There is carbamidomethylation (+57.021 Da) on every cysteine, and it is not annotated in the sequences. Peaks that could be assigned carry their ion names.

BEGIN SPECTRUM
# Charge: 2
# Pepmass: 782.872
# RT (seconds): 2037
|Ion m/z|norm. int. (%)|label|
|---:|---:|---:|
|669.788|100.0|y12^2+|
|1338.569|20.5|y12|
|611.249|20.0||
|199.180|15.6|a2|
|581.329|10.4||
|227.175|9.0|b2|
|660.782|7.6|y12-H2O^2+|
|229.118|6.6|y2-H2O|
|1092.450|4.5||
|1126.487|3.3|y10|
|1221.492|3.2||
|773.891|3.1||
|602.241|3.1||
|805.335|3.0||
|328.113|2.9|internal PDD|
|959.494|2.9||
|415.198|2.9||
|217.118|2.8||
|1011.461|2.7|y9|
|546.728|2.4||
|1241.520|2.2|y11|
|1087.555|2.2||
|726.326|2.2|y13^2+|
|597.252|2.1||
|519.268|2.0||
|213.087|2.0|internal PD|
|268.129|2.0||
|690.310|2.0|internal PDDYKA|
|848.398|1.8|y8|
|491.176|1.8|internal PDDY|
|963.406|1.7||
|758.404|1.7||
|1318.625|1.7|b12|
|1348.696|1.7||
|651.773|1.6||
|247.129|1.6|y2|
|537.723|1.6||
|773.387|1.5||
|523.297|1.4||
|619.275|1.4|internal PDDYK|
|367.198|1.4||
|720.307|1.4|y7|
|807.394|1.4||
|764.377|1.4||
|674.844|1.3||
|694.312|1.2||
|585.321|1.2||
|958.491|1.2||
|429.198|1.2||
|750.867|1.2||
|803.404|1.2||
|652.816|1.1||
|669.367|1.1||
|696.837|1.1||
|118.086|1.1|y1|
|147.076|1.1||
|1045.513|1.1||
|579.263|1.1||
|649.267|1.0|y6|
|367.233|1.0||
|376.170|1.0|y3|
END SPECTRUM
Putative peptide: LLPDDYKADGTEEV - 99%
Formula: C68H105N15O27
Measured neutral mass: 1563.729 Da
Order not fixed by the main ion series: D9-T11

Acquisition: The sample: run type: standard. Peptides were fragmented with HCD. These are synthetic peptides, not a digest.